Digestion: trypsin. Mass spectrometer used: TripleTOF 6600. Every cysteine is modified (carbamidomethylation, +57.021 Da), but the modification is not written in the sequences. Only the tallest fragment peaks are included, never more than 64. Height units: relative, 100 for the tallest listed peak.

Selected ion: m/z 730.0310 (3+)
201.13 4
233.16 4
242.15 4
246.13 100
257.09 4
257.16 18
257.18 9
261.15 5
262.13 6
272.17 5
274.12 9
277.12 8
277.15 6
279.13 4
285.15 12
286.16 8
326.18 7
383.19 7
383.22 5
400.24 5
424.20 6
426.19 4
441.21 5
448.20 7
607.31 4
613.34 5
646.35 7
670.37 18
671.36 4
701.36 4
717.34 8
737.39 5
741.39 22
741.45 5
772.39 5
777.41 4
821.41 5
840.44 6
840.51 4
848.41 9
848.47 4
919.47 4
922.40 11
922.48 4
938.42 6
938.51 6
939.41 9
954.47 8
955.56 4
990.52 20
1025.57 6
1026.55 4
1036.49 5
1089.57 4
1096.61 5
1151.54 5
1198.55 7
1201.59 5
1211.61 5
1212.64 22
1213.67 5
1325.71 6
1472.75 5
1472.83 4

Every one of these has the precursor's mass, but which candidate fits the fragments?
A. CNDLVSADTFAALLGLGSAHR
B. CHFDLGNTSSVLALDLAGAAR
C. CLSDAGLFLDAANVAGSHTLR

CLSDAGLFLDAANVAGSHTLR, option C. Ion matches (b and y): 2 for A, 0 for B and 11 for C.

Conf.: almost certain, 99%
Annotation: 613.34 = y5, 670.37 = y6, 741.39 = y7, 840.44 = y8, 954.47 = y9, 1025.57 = y10, 1096.61 = y11, 1211.61 = y12, 821.41 = y16^2+, 274.12 = b2, 717.34 = b7, 848.47 = y17-NH3^2+, 246.13 = a2, 242.15 = internal-AGL, 285.15 = internal-ANV